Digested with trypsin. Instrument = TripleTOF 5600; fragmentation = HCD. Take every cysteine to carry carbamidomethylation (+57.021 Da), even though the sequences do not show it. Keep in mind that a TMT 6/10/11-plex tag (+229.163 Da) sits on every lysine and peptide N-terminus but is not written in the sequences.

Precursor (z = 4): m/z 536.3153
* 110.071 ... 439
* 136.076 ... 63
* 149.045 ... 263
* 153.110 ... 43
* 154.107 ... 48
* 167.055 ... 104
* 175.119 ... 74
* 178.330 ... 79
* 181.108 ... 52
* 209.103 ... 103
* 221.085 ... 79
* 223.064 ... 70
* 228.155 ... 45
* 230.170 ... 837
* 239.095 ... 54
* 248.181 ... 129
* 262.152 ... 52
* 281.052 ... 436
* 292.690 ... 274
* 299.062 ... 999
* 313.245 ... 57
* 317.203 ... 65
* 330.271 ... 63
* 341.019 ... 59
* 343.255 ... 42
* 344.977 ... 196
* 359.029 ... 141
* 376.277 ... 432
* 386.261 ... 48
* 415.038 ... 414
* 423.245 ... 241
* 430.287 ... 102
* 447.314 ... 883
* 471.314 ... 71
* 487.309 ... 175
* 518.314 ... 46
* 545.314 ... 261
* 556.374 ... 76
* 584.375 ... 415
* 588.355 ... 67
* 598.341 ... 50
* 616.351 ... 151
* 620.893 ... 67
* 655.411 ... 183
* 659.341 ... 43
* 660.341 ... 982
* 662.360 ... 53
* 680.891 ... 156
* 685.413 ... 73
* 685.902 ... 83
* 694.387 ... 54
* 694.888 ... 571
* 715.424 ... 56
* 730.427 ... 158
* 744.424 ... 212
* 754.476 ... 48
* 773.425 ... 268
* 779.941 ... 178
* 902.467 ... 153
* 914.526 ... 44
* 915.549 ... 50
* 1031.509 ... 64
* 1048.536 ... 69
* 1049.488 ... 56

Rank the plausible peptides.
{"SIDDLEEKVAHAK": 0.99}

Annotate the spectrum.
110.071 is H immonium, 181.108 is int(AH-CO), 209.103 is int(AH), 230.170 is whole tag, 292.690 is y3²⁺, 317.203 is b1, 376.277 is y1, 430.287 is b2, 447.314 is y2, 487.309 is int(EK), 545.314 is b3, 556.374 is y6²⁺, 584.375 is y3, 598.341 is int(EEK-H2O), 616.351 is int(EEK), 620.893 is y7²⁺, 655.411 is y4, 660.341 is b4, 685.413 is y8²⁺, 694.888 is b8²⁺, 715.424 is int(EEKV), 744.424 is b9²⁺, 754.476 is y5, 773.425 is b5, 779.941 is b10²⁺, 902.467 is b6, 1031.509 is b7

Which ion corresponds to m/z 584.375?
m/z 584.375: y3, the last 3 residues (HAK), charge 1+.

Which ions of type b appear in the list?
b1, b2, b3, b4, b5, b6, b7, b8, b9 and b10.